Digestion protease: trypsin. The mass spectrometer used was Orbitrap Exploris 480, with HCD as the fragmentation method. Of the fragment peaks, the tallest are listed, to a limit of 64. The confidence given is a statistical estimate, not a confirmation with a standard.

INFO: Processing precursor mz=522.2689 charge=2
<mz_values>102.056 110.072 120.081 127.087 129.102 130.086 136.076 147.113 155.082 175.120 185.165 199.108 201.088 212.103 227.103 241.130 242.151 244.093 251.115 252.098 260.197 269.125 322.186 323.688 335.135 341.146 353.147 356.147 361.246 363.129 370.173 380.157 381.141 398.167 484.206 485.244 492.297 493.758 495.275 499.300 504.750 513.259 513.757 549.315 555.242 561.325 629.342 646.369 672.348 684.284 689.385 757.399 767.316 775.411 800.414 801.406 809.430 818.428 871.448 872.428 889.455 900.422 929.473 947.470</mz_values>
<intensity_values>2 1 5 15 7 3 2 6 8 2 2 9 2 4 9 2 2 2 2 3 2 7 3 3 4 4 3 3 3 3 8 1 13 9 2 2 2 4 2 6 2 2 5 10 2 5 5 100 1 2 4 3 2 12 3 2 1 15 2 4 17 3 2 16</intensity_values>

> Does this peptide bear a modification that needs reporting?
Modifications to report: none.

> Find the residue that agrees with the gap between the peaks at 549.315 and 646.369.
Here the gap is 97.054, a match for proline (P) with its residue mass of 97.053.

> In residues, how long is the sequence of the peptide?
It has 10 residues.

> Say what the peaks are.
immonium E 102.06, immonium F 120.08, a2 127.09, b2 155.08, int. EP-CO 199.11, int. PN 212.10, int. EP 227.10, a3 241.13, int. NE 244.09, b3-H2O 251.12, b3-NH3 252.10, b3 269.13, y2 322.19, y6++ 323.69, int. PNE 341.15, a4 370.17, b4-H2O 380.16, b4-NH3 381.14, b4 398.17, y9-NH3++ 485.24, y4 492.30, y9++ 493.76, precursor-H2O++ 513.26, precursor-NH3++ 513.76, y5 549.32, y6-NH3 629.34, y6 646.37, y7-H2O 757.40, y7 775.41, y8-H2O 871.45, y8-NH3 872.43, y8 889.46

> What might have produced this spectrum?
GPNEPGGIRF (confidence 0.99)

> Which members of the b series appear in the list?
b2, b3 and b4.